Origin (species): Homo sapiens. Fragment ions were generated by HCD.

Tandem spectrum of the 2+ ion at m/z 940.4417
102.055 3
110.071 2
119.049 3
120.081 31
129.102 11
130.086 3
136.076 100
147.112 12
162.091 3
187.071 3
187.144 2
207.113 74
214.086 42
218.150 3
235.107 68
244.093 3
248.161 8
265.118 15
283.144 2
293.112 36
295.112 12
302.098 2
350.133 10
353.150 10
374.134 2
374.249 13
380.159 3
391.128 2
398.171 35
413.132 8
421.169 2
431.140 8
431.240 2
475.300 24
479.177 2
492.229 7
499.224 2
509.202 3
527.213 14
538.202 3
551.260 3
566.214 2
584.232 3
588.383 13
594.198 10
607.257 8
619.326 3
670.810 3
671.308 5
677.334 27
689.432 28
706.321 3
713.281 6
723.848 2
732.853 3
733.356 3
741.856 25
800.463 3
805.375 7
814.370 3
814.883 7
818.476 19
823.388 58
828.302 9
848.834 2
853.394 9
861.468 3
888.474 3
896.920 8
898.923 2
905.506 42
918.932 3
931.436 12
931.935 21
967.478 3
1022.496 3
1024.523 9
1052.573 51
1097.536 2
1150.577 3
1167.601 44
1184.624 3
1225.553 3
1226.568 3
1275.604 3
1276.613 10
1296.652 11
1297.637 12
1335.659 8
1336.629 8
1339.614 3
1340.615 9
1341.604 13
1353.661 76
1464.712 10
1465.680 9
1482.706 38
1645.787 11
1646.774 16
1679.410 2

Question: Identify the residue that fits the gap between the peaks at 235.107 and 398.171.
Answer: They sit 163.064 apart, and that matches tyrosine (Y) (residue mass 163.063).

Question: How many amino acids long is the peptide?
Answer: Peptide length = 16 residues.

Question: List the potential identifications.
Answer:
1. SFYEGEDFSETLTRAK: very high, 99%

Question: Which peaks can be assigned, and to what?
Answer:
E immonium: 102.055
F immonium: 120.081
y1-H2O: 129.102
y1-NH3: 130.086
Y immonium: 136.076
y1: 147.112
int EG: 187.071
a2: 207.113
y2: 218.150
b2: 235.107
int YE-CO: 265.118
int YE: 293.112
int GED: 302.098
int YEG: 350.133
y3: 374.249
b3-H2O: 380.159
b3: 398.171
int EGED: 431.140
y4: 475.300
int YEGE: 479.177
b4-H2O: 509.202
b4: 527.213
b5: 584.232
y5: 588.383
y12 2+: 677.334
y6: 689.432
b6: 713.281
y13-H2O 2+: 732.853
y13-H2O 2+ 13C: 733.356
y13 2+: 741.856
y7-H2O: 800.463
y14-NH3 2+: 814.883
y7: 818.476
y14 2+: 823.388
b7: 828.302
y8-NH3: 888.474
y15 2+: 896.920
y8: 905.506
prec-H2O 2+: 931.436
prec-NH3 2+: 931.935
y9: 1052.573
y10-NH3: 1150.577
y10: 1167.601
y11: 1296.652
y12-H2O: 1335.659
y12-NH3: 1336.629
y12: 1353.661
y13-H2O: 1464.712
y13-NH3: 1465.680
y13: 1482.706
y14: 1645.787

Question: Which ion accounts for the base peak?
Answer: The peak at m/z 136.076 is assigned to Y immonium, which represents the immonium ion of tyrosine.